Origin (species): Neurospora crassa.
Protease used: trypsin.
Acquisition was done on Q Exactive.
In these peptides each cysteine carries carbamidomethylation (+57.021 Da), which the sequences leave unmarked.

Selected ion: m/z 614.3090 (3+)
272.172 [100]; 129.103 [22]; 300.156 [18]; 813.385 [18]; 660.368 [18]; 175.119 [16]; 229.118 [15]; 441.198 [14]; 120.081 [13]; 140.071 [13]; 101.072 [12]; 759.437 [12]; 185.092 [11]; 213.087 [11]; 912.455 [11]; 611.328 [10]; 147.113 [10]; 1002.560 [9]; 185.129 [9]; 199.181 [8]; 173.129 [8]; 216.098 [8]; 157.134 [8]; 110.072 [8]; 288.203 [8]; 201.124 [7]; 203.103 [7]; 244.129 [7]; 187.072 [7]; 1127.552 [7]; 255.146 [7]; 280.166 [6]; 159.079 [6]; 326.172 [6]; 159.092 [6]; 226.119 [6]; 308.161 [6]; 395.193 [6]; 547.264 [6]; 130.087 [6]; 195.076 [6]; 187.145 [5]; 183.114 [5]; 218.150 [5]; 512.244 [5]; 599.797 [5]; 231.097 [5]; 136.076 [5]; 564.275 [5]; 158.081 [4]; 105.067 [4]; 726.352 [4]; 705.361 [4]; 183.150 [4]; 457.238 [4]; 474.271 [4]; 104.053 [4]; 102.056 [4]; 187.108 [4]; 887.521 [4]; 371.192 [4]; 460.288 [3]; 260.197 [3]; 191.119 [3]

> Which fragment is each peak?
147.113 → y1 +K
218.150 → y2 +A
474.271 → y4 +QQ
611.328 → y5 +H
726.352 → y6 +D
813.385 → y7 +S
912.455 → y8 +V
1127.552 → y10 +SQ
564.275 → y10^2+
599.797 → y11^2+ +A
231.097 → b2 +ET
129.103 → y1-18
130.087 → y1-17
201.124 → y2-17
457.238 → y4-17
213.087 → b2-18
326.172 → b3-18
441.198 → b4-18
512.244 → b5-18
102.056 → a1
203.103 → a2
300.156 → int LDA
371.192 → int DALA
101.072 → immonium Q
110.072 → immonium H

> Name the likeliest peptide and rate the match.
  ETLDALASQVSDHQQAK, 99%

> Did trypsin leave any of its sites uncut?
Count: 0.

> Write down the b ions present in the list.
b2.

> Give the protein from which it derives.
U3 small nucleolar ribonucleoprotein Mpp10 (NCU03952, Q7RZB5), residues 84 to 100.